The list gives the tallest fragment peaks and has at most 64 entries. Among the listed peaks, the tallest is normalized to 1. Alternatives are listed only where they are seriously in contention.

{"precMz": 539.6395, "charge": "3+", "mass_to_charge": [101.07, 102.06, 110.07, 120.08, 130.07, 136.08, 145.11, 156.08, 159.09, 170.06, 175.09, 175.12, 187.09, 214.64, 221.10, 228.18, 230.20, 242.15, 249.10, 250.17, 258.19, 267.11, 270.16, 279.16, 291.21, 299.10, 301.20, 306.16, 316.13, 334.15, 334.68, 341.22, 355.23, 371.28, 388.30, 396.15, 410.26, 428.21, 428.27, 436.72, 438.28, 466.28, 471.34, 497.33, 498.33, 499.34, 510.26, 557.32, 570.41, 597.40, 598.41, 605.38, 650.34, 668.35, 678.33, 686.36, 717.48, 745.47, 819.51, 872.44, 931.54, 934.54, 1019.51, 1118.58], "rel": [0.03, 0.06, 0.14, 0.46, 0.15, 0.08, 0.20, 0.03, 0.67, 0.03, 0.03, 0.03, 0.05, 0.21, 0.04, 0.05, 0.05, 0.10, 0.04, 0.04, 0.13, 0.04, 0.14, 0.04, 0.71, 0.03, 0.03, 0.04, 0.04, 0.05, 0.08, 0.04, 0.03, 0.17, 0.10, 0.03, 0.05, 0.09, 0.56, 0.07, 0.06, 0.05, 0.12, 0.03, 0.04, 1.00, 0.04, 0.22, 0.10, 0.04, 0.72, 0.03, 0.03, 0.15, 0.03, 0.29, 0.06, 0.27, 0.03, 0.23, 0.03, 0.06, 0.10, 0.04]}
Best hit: [+144.1021]-ILQVFWEEHK[+144.1021] (confidence 0.99)
Modified residues: an iTRAQ 4-plex tag on the N-terminus and an iTRAQ 4-plex tag on K10
Monoisotopic mass: 1615.8966 Da
Explained intensity: 87%
Cleavages seen: 9 of 9
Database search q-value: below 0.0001
Source protein: Protein chibby homolog 2 (Cby2, Q32MG2)
Protein's organism: Mus musculus
Observed mass: 1615.897 Da
Residues whose order the peaks leave open: none
What each peak is:
y1	291.21
y2	428.27
y2++	214.64
y3	557.32
y3++	279.16
y4	686.36
y5	872.44
y5++	436.72
y6	1019.51
y6++	510.26
y7	1118.58
b1	258.19
b2	371.28
b3	499.34
b4	598.41
b5	745.47
y2-H2O	410.26
y3-H2O++	270.16
y4-H2O	668.35
y4-H2O++	334.68
y5-NH3++	428.21
a1	230.20
a3	471.34
a4	570.41
a5	717.48
int. LQ	242.15
int. EH-H2O	249.10
int. EH	267.11
int. FW-CO	306.16
int. WE	316.13
int. FW	334.15
int. LQV	341.22
int. EEH	396.15
imm(Q)	101.07
imm(E)	102.06
imm(H)	110.07
imm(F)	120.08
imm(W)	159.09
cleaved tag	145.11

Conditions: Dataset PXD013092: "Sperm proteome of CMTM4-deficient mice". This sample is of Mus musculus origin. Protease: trypsin. MS used: Q Exactive.